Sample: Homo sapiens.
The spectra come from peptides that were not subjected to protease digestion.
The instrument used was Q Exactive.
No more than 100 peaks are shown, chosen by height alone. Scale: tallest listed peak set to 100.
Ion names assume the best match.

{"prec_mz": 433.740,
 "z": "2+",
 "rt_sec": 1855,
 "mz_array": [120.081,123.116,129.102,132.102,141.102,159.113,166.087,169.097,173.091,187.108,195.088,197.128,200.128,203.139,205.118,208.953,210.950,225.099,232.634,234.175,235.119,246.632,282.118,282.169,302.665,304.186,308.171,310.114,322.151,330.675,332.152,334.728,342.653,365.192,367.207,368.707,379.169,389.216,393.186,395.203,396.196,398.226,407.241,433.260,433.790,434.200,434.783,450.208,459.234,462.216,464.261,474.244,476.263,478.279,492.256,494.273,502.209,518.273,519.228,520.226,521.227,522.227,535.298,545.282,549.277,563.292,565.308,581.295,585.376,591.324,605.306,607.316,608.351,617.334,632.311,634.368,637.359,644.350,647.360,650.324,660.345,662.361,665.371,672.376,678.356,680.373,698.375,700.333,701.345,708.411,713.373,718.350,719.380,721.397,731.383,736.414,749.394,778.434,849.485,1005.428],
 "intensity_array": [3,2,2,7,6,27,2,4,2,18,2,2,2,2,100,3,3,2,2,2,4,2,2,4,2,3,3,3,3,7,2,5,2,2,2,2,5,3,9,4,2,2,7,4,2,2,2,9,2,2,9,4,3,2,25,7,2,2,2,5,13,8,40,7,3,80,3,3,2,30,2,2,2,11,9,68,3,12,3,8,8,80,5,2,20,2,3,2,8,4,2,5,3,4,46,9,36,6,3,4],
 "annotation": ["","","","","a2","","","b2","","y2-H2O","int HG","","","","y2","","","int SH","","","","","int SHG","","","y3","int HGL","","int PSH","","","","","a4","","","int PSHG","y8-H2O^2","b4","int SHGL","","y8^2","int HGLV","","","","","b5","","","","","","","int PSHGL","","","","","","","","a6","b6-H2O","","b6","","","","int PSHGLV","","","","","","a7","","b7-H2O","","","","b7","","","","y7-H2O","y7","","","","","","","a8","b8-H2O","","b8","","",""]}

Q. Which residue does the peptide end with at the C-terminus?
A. That is valine (V).

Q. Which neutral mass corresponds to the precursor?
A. Take the m/z, subtract 1.00728, multiply what remains by 2, and you get 865.465 Da.

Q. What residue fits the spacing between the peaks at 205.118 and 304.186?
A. The match is valine (V): gap 99.068, residue mass 99.068.

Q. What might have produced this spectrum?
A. APSHGLVSV
Probability: 0.99